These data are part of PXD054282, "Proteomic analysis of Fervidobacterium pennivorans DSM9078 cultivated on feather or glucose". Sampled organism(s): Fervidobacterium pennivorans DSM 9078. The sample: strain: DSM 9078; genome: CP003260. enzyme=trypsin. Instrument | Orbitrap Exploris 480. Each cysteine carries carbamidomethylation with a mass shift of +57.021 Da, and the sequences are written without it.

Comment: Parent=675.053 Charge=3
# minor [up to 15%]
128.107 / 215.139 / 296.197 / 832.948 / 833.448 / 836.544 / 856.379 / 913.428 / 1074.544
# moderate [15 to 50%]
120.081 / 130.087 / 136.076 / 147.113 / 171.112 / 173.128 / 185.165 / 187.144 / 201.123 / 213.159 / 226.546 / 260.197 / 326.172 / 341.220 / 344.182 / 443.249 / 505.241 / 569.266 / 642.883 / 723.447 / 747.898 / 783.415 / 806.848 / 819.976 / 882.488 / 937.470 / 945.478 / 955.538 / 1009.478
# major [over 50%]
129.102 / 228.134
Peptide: LGVDPSRPDLHLGHAVVLK 99%
Modifications: none; Molecular formula: C91H151N27O25; Calculated monoisotopic mass: 2022.1374 Da; Matched intensity: 43%; Bond coverage: 11 of 18; Protein: Tyrosine--tRNA ligase (tyrS, H9UEM8); Residues: 42-60; Neutral mass: 2022.137 Da; Stretches of unproven order: V3-D4, P5-D9, L10-H11, G13-H14
Peak assignments:
- y1, 147.113
- y2, 260.197
- y7, 723.447
- y8, 836.544
- y15++, 819.976
- y18++, 955.538
- b2, 171.112
- b9, 937.470
- b14++, 747.898
- b15++, 783.415
- b16++, 832.948
- b17++, 882.488
- y1-H2O, 129.102
- y1-NH3, 130.087
- internal PDL, 326.172
- b16++ M+1, 833.448